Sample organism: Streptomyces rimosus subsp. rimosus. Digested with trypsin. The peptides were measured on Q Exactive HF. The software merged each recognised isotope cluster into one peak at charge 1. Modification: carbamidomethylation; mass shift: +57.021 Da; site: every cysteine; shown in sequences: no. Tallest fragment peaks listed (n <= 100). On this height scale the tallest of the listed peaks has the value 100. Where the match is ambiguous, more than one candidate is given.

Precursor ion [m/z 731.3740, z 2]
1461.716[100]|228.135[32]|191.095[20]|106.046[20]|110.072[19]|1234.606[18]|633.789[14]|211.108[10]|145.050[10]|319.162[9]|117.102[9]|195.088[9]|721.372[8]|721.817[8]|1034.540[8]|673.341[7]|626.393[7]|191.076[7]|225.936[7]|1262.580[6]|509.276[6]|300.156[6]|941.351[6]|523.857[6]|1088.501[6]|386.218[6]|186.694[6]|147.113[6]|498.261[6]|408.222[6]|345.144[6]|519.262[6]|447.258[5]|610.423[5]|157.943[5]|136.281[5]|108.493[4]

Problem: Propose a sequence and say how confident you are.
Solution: VQAEVVDHHKGDK
Match probability: 99%
Other candidates: none

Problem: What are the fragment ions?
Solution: y1 (147.113); y3 (319.162); y4 (447.258); y6 (721.372); y9 (1034.540); b2 (228.135); b2-17 (211.108); b5-18 (509.276); int AEV (300.156); imm H (110.072)

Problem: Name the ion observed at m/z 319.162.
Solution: Ion y3 is the peak at m/z 319.162: the last 3 residues (GDK), charge 1+.

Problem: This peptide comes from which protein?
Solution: Large ribosomal subunit protein bL21 (rplU, A0ABY3Z751), residues 59 to 71.

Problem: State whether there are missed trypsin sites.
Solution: Yes; the enzyme missed 1, after K10.

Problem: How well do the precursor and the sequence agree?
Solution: The deviation from the calculated m/z of 731.3759 is -2.6 ppm.